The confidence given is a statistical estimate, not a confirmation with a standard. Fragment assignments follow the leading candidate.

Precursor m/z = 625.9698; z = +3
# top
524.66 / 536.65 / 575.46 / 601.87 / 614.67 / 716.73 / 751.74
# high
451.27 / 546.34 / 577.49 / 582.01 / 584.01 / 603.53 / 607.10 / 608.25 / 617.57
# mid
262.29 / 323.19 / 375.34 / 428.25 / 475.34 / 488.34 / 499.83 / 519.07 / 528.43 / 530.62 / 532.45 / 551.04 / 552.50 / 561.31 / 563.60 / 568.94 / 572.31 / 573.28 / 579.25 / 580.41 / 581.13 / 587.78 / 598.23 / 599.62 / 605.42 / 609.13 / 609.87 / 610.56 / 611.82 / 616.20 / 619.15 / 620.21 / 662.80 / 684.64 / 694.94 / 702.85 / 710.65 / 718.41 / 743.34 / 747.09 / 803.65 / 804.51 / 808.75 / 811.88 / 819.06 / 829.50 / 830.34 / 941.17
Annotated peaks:
y2: 262.29
y3: 375.34
b7-H3PO4++: 475.34
y4 or b3-H3PO4: 488.34
b7++: 524.66
y9++: 536.65
y10++: 580.41
b10++: 694.94
y6: 716.73
b11++: 751.74
y7: 829.50
Rank 1: (tmtpro)-S(ph)GGMSNELNNIISR [low, 60%]; (tmtpro)-SGGMS(ph)NELNNIISR [very low, 35%]
Protein: ATP-citrate synthase (Acly, Q91V92)
Protein positions: 653-666

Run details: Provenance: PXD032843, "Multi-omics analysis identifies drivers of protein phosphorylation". Species sampled: Mus musculus. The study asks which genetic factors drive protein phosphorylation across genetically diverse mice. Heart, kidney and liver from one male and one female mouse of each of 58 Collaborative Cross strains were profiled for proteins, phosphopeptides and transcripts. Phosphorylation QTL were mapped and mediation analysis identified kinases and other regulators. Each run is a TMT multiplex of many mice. Sample details: strain: Collaborative Cross strains (mixed in multiplex); material: kidney; treatment: fasted 6 hours; extract: Fe-NTA phosphopeptide enrichment; multiplexed samples: male and female mice of 58 Collaborative Cross strains plus pooled reference. Enzymatic digestion was performed using trypsin. These are CID spectra. Fragment m/z values are accurate only to about 0.5.